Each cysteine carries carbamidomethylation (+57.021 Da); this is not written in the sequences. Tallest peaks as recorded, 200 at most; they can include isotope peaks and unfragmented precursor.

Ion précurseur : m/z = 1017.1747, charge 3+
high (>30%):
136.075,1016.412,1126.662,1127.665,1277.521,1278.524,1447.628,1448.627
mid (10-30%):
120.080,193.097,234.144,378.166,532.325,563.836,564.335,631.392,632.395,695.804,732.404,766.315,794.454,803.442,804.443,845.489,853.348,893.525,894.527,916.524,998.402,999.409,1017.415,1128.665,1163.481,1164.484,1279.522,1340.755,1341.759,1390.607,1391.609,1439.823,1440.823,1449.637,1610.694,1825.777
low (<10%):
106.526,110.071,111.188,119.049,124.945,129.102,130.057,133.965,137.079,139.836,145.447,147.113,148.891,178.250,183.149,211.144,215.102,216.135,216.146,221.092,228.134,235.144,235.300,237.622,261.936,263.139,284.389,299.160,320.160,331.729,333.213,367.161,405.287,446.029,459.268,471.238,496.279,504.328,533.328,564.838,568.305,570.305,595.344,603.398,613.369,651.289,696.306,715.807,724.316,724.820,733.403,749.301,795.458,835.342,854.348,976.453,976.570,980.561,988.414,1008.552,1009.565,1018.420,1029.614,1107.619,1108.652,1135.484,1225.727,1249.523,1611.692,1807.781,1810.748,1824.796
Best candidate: no confident match
Measured neutral mass: 3048.502 Da

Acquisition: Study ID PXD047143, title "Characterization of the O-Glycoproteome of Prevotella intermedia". The sample was taken from Prevotella intermedia ATCC 25611 = DSM 20706. Conditions of this sample: strain: ATCC 25611. Protease for the digest: trypsin. These spectra were measured on Orbitrap Fusion Lumos.